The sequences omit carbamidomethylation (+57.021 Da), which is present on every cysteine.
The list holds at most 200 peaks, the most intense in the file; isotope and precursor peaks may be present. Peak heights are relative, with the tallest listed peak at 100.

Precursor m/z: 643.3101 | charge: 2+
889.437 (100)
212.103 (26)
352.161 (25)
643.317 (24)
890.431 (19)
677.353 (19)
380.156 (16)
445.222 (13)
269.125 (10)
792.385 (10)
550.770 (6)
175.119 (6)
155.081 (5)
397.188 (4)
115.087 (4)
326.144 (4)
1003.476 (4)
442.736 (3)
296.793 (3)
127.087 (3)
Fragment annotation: 175.119 (y1 +R) | 677.353 (y6) | 792.385 (y7 +D) | 889.437 (y8 +P) | 445.222 (y8^2+) | 1003.476 (y9 +N) | 550.770 (y10^2+ +P) | 380.156 (b5-17) | 127.087 (int. GP-28) | 155.081 (int. GP) | 212.103 (int. PN) | 269.125 (int. GPN) | 326.144 (int. GGPN)
Sequence: AGGPNPDSNSTLR (very strong, 99%)
Elemental formula: C51H84N18O21 | Calculated monoisotopic mass: 1284.6058 Da | Mass error: -0.2 ppm | Explained intensity: 73% | Bonds covered: 6 of 12 | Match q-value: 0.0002 | Protein: Probable transcriptional regulatory protein MXAN_7062 (MXAN_7062, Q1CWP8) | Position in protein: 36-48 | Observed mass: 1284.606 Da | Residues whose order the peaks leave open: A1-G3, S8-L12

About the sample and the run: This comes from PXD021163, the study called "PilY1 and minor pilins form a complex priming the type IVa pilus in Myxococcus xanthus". Organism(s): Myxococcus xanthus DK 1622. Sample details: strain: DK1622 derivative. Proteins were digested with trypsin. The peptides were measured on Q Exactive.